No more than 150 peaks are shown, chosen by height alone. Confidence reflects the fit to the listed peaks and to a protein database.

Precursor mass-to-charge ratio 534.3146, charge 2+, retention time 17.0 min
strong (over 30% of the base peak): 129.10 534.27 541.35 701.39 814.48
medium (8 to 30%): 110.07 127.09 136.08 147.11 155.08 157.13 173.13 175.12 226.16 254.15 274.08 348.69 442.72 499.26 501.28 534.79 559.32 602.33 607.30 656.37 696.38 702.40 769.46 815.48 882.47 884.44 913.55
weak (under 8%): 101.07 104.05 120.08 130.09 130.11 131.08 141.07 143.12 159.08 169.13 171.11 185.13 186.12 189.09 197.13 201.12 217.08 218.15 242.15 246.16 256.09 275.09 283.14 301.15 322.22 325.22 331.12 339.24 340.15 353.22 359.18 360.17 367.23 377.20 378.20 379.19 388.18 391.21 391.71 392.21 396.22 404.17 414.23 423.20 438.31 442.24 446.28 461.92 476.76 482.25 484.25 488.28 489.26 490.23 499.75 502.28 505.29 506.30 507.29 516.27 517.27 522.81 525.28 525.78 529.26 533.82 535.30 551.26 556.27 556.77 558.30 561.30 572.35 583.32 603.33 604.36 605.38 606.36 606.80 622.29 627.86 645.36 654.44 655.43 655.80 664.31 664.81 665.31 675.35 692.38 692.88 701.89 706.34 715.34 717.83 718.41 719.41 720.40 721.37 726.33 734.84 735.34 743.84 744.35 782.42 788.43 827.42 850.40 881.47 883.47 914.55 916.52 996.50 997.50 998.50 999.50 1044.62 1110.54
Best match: GPVIVTPTQR (high, 99%)
Mods: none | Precursor mass error: +1.1 ppm | Share of listed intensity explained: 25% | Bond coverage: 6 of 9 | Source protein: Sulfatase-modifying factor enzyme domain-containing protein (Amuc_1078, B2UR19) | Organism: Akkermansia muciniphila
Ion assignments: 101.07 imm Q; 127.09 a2; 155.08 b2; 175.12 y1; 226.16 a3; 254.15 b3; 339.24 a4; 367.23 b4; 484.25 y4-NH3; 501.28 y4; 502.28 y4 13C; 602.33 y5; 603.33 y5 13C; 701.39 y6; 702.40 y6 13C; 814.48 y7; 815.48 y7 13C; 913.55 y8; 914.55 y8 13C
Likely interfering peptide: IGTDTNDYNVKMAR (3+, m/z 533.26): 171.11 b2; 246.16 y2; 377.20 y3; 505.29 y4; 604.36 y5; 881.47 y7; 996.50 y8; 1110.54 y9

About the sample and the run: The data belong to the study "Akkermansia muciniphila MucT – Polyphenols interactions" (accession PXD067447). The material is from Akkermansia muciniphila ATCC BAA-835. Cell pellets lysed by sonication in Tris buffer, proteins reduced, alkylated and trypsin digested; peptides analysed by nanoLC-MS/MS on an nLC1000 with an Orbitrap Exploris 480. Conditions of this sample: strain: MucT (ATCC BAA-835); material: cells; medium: basal medium; treatment: vehicle control; time: 12 h. The digestion used trypsin. The fragmentation method was HCD, and the measurements were made on Orbitrap Exploris 480.